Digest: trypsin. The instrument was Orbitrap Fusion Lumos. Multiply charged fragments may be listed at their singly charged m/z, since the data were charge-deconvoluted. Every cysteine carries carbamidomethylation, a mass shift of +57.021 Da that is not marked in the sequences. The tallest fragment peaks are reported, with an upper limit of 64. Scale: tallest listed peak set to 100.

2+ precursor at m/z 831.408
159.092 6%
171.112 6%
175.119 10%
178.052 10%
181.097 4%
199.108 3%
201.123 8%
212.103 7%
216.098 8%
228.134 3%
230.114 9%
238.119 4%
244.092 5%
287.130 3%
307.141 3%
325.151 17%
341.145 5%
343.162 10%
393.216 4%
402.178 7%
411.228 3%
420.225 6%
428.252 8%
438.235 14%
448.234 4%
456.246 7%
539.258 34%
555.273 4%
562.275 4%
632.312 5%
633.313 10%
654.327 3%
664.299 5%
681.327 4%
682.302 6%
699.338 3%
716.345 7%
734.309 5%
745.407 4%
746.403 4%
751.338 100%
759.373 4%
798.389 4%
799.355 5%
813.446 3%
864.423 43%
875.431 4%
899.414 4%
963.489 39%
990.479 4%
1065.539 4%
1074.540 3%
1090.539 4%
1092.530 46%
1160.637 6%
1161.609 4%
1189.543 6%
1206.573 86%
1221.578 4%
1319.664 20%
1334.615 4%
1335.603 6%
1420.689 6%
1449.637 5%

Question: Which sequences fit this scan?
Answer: SGPTLNEVIPDSYNR (0.99)

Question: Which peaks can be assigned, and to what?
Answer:
175.119,y1
539.258,y4
751.338,y6
864.423,y7
963.489,y8
1092.530,y9
1206.573,y10
1319.664,y11
1420.689,y12
759.373,y13^2+
343.162,b4
456.246,b5
699.338,b7
798.389,b8
734.309,y6-17
1189.543,y10-17
325.151,b4-18
438.235,b5-18
681.327,b7-18
682.302,b7-17
428.252,a5
171.112,internal PT-28
181.097,internal PT-18
199.108,internal PT
216.098,internal NE-28
228.134,internal LN
244.092,internal NE

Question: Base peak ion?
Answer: The ion y6 accounts for m/z 751.338: the last 6 residues (PDSYNR), charge 1+.

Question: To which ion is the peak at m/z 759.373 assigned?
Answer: m/z 759.373, ion y13^2+, the last 13 residues (PTLNEVIPDSYNR), charge 2+.

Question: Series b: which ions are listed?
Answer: b4, b5, b7 and b8.

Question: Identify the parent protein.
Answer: Protein ELYS (Ahctf1, Q8CJF7), residues 506 to 520.